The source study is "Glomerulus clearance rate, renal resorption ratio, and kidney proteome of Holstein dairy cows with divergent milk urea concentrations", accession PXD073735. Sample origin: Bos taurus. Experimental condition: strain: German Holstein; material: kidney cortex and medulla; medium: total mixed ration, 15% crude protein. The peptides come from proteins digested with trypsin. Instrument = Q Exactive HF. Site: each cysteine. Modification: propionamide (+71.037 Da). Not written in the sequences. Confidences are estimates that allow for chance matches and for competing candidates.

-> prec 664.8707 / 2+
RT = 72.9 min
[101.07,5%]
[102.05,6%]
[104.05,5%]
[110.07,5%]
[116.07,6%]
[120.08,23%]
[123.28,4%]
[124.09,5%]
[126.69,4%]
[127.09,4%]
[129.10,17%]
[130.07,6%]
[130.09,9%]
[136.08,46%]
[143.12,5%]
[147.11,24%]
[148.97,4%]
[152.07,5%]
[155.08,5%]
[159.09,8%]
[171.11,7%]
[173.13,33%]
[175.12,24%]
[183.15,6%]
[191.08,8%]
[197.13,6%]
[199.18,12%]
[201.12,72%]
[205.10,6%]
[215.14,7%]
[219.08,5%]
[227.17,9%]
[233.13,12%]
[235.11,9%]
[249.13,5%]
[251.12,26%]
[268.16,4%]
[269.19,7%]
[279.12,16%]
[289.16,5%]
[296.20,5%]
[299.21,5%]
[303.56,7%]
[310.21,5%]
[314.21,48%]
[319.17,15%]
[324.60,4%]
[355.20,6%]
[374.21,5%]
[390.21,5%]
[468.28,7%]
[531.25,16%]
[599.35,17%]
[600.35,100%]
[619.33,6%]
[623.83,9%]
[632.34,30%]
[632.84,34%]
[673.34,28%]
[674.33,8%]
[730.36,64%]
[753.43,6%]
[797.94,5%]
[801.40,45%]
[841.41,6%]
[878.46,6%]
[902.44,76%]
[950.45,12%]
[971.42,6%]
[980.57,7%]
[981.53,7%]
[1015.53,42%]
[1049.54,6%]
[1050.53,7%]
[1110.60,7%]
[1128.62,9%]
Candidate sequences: {"SLIITAGPWTNR": 0.99}
Modified residues: none
Formula: C60H97N17O17
Theoretical neutral mass: 1327.7248 Da
Precursor mass error: +1.5 ppm
Bonds covered: 9 of 11
Protein match: Peroxisomal sarcosine oxidase (PIPOX, Q29RU9)
Location: 197-208
Neutral mass: 1327.727 Da
Order not fixed by the main ion series: S1-L2, P8-W9
Ion assignments: int(GP-CO) 127.09 | int(GP) 155.08 | immonium W 159.09 | a2 173.13 | y1 175.12 | int(IT-H2O) 197.13 | int(LI-CO) 199.18 | b2 201.12 | int(IT) 215.14 | int(LI) 227.17 | y2 289.16 | b3-H2O 296.20 | b3 314.21 | y3 390.21 | y5 673.34 | y6 730.36 | y7 801.40 | y8 902.44 | y9 1015.53 | y10-H2O 1110.60 | y10 1128.62